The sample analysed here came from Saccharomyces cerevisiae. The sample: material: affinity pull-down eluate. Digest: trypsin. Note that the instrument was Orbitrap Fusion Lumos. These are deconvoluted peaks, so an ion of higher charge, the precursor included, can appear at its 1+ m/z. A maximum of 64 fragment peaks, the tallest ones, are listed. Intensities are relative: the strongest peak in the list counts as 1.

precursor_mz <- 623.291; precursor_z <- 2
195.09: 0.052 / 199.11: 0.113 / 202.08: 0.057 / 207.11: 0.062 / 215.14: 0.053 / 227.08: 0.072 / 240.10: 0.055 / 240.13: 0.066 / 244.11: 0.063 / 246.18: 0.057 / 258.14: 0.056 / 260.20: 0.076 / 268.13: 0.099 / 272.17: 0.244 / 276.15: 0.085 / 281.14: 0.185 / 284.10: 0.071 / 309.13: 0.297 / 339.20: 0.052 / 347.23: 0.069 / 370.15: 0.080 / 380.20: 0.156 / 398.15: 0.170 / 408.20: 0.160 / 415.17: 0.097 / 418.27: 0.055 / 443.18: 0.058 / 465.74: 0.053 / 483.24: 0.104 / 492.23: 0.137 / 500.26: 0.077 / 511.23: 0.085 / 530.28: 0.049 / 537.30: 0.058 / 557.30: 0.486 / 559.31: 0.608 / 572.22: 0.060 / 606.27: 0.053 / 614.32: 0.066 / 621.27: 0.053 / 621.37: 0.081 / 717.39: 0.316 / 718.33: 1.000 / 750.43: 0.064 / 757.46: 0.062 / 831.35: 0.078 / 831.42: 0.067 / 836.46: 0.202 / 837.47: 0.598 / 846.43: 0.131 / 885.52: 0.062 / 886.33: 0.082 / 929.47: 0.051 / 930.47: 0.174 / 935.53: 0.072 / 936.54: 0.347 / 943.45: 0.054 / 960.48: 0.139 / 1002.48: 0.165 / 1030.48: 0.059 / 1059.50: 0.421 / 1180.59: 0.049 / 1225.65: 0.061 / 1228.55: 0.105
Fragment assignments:
276.15: y2
492.23: y4
621.27: y5
718.33: y6
831.42: y7
1002.48: y9
1059.50: y10
244.11: b2
415.17: b4
258.14: y2-H2O
398.15: b4-NH3
511.23: b5-NH3
443.18: internal PESE
572.22: internal PESEE
Possible identities:
* WGGNIPESEEK (confidence 0.99)
Mods: none
Calculated monoisotopic mass: 1244.5673 Da
Bond coverage: 7 of 10
Protein match: Retrograde regulation protein 2 (RTG2, P32608)
Protein positions: 443-453
Taxon: Saccharomyces cerevisiae
Stretches of unproven order: G3-N4, S8-E9, E10-K11